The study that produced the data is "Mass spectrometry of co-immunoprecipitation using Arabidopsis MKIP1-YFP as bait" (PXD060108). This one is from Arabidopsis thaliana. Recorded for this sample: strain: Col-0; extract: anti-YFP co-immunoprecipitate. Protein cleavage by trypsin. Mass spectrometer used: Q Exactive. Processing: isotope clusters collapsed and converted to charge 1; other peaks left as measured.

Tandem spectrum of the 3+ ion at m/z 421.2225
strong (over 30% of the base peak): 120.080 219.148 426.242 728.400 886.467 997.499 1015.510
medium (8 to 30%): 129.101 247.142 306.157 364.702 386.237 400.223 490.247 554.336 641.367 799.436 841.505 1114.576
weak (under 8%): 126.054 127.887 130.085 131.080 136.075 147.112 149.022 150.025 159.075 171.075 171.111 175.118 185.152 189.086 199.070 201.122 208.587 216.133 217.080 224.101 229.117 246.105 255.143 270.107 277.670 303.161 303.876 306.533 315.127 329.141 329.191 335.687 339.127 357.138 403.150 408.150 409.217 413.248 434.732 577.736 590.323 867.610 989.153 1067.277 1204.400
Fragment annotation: 426.242 y4, 120.080 immonium F, 219.148 a2, 997.499 y10-H2O, 886.467 y9, 1015.510 y10, 728.400 y7, 1114.576 y11, 641.367 y6, 400.223 y8++, 364.702 y7++, 799.436 y8, 247.142 b2, 554.336 y5, 175.118 y1, 201.122 VE-CO internal, 434.732 y9-H2O++, 199.070 ES-H2O internal, 329.191 y3, 216.133 SK internal, 409.217 y4-NH3, 217.080 ES internal, 189.086 ES-CO internal, 159.075 SA internal, 277.670 y5++, 229.117 VE internal, 131.080 SA-CO internal, 303.161 SSK internal, 255.143 y2-NH3, 246.105 SAS internal
Candidates, best first:
#1 FVESASSKPGPR | very high
Modified residues: none
Elemental formula: C55H88N16O18
Precursor error: -0.5 ppm
Matched intensity: 81%
Backbone bonds with an ion: 10 of 11
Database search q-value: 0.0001
Neutral mass: 1260.646 Da
Residues the ladder does not order: G10-P11